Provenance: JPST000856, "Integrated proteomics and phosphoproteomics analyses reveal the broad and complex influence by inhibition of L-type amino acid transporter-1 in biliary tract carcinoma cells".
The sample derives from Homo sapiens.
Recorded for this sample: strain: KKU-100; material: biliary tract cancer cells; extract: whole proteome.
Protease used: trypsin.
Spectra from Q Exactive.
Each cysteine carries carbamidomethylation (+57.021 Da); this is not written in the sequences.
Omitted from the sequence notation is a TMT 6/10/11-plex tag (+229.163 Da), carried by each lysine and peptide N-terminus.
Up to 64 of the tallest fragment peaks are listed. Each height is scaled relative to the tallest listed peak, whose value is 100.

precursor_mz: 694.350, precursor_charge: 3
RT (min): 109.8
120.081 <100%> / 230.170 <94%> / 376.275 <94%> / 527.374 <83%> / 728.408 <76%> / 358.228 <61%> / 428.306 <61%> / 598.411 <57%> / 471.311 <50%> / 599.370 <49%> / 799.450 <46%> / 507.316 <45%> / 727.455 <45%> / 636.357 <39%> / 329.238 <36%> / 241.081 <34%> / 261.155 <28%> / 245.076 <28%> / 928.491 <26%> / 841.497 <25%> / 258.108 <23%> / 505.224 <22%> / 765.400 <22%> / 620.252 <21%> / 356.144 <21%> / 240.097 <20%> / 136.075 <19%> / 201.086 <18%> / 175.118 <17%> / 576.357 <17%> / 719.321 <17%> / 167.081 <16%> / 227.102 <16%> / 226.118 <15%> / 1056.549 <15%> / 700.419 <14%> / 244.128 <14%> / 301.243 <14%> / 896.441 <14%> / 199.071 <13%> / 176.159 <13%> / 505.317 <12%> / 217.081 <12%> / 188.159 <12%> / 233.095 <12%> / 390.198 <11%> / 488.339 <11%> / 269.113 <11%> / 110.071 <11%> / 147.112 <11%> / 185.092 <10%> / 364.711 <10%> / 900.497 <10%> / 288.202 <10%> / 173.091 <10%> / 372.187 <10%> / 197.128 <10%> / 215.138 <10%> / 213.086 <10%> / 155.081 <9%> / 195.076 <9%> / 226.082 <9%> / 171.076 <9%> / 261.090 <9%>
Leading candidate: QLQEAEQEMEEMK (99%)
PTMs: only the fixed ones | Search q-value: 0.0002 | Species: Homo sapiens | Observed mass: 2080.028 Da | Residues the ladder does not order: none
Assigned peaks: 230.170: intact tag; 358.228: b1; 376.275: y1; 471.311: b2; 507.316: y2; 599.370: b3; 636.357: y3; 700.419: a4; 728.408: b4; 765.400: y4; 799.450: b5; 896.441: y5; 900.497: a6; 928.491: b6; 1056.549: b7